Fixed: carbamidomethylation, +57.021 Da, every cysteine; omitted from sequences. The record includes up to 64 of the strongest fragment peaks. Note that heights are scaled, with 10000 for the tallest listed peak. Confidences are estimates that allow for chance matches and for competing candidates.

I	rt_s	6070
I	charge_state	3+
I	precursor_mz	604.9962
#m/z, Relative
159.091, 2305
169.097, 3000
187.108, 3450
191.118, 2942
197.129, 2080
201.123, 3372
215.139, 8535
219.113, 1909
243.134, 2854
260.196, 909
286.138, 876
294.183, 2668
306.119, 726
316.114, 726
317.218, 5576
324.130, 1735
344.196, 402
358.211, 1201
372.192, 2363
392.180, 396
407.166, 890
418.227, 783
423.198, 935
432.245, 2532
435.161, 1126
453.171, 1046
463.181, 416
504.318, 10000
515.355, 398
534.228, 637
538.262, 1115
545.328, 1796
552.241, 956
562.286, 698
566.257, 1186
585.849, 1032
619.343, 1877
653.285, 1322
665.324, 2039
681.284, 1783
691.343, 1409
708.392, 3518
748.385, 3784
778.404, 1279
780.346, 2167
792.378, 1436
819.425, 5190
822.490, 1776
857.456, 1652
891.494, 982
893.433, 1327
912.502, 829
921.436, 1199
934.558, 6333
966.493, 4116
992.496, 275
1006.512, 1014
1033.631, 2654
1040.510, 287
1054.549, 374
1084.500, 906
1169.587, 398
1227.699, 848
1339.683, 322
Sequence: VDLEEGHVIIYIDGLK
Reliability: 50%
Other possibilities: VDLEEGHVIIYLDGLK, probability 50%
The sequence fits with Ile and with Leu.
Peak annotations (best match): 187.108 [a2], 260.196 [y2], 286.138 [IDG internal], 306.119 [EGH-H2O internal], 316.114 [EEG internal], 317.218 [y3], 324.130 [EGH internal], 392.180 [YID internal], 423.198 [EGHV internal], 432.245 [y4], 453.171 [EEGH internal], 545.328 [y5], 585.849 [y10++], 708.392 [y6], 780.346 [b7], 857.456 [y15++], 934.558 [y8], 992.496 [b9], 1033.631 [y9], 1227.699 [y11]

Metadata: Species: Salmo salar. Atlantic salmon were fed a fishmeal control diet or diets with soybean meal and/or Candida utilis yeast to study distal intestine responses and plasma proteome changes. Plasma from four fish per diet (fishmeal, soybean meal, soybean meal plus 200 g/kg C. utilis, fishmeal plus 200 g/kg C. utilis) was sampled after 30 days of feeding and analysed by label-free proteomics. Conditions of this sample: material: blood plasma. Proteins were proteolysed with trypsin. The measurements were made on Q Exactive.